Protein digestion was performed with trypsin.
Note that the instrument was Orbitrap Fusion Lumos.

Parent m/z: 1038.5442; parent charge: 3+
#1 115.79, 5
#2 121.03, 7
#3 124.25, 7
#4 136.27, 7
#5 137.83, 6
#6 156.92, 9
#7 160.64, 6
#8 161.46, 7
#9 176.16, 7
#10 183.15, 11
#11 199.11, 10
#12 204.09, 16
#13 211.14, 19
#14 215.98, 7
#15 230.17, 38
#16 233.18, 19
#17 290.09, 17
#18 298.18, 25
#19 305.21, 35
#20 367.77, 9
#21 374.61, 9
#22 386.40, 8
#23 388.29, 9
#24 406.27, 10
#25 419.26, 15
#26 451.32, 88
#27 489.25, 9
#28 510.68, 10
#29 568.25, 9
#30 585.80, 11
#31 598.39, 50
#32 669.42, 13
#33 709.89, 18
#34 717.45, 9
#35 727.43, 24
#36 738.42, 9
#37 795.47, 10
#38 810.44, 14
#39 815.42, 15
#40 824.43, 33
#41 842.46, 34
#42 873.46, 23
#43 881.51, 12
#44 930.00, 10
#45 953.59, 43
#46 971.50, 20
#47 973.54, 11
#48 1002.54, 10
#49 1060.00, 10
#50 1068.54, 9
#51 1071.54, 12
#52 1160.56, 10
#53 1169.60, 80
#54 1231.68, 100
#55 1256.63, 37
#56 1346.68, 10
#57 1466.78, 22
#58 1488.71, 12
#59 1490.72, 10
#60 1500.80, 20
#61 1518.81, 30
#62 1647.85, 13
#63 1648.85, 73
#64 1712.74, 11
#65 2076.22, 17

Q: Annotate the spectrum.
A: 451.32 is y1 | 598.39 is y2 | 727.43 is y3 | 842.46 is y4 | 971.50 is y5 | 1169.60 is y7 | 1256.63 is y8 | 1466.78 is y10 | 406.27 is b1 | 953.59 is b3 | 1231.68 is b5 | 1518.81 is b7 | 1647.85 is b8 | 824.43 is b8(2+) | 1500.80 is b7-H2O | 815.42 is b8-H2O(2+) | 183.15 is int(PL-CO) | 199.11 is int(PT) | 211.14 is int(PL) | 298.18 is int(PLS) | 305.21 is tag ion

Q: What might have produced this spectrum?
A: (tmtpro)-TK(tmtpro)DYDWTEPLSPTEDEFK(tmtpro) 99%

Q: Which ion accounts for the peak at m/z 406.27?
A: Ion: b1. m/z: 406.27. Corresponds to the first residue (T), charge 1+.

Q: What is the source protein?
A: Dipeptidyl peptidase 9 (Dpp9, Q8BVG4), residues 462 to 479.